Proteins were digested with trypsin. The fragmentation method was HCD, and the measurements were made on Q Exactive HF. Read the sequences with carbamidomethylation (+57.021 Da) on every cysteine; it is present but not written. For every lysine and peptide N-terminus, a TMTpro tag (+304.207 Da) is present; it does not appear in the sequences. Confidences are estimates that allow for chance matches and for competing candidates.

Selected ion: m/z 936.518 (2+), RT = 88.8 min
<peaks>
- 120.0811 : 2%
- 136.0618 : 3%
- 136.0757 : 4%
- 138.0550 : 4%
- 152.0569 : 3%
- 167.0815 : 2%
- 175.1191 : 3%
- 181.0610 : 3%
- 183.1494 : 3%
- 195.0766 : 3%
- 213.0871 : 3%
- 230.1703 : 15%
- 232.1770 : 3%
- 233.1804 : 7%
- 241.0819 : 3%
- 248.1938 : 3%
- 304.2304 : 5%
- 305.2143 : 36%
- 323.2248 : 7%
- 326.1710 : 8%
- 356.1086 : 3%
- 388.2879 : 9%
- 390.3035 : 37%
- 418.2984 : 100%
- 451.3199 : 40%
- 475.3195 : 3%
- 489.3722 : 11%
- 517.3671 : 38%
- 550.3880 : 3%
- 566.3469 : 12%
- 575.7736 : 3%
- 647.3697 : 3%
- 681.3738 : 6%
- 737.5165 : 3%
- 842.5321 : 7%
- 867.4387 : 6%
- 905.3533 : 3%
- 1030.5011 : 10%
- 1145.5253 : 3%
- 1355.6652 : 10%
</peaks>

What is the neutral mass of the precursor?
M = (m/z − 1.00728) × 2 = 1871.021 Da.

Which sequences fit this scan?
LVPLDYGEDDK
Match confidence: 0.99

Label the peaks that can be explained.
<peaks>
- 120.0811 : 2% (?)
- 136.0618 : 3% (?)
- 136.0757 : 4% (immonium Y)
- 138.0550 : 4% (?)
- 152.0569 : 3% (?)
- 167.0815 : 2% (?)
- 175.1191 : 3% (?)
- 181.0610 : 3% (?)
- 183.1494 : 3% (?)
- 195.0766 : 3% (?)
- 213.0871 : 3% (?)
- 230.1703 : 15% (?)
- 232.1770 : 3% (?)
- 233.1804 : 7% (?)
- 241.0819 : 3% (?)
- 248.1938 : 3% (?)
- 304.2304 : 5% (?)
- 305.2143 : 36% (tag ion)
- 323.2248 : 7% (?)
- 326.1710 : 8% (int PLD)
- 356.1086 : 3% (?)
- 388.2879 : 9% (?)
- 390.3035 : 37% (a1)
- 418.2984 : 100% (b1)
- 451.3199 : 40% (y1)
- 475.3195 : 3% (?)
- 489.3722 : 11% (a2)
- 517.3671 : 38% (b2)
- 550.3880 : 3% (?)
- 566.3469 : 12% (y2)
- 575.7736 : 3% (?)
- 647.3697 : 3% (?)
- 681.3738 : 6% (y3)
- 737.5165 : 3% (?)
- 842.5321 : 7% (b5)
- 867.4387 : 6% (y5)
- 905.3533 : 3% (?)
- 1030.5011 : 10% (y6)
- 1145.5253 : 3% (y7)
- 1355.6652 : 10% (y9)
</peaks>

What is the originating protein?
RNA-binding protein 25 (Rbm25, B2RY56), residues 707 to 717.

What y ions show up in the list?
y1, y2, y3, y5, y6, y7 and y9.

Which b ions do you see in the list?
b1, b2 and b5.

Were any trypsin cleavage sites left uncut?
No missed cleavages.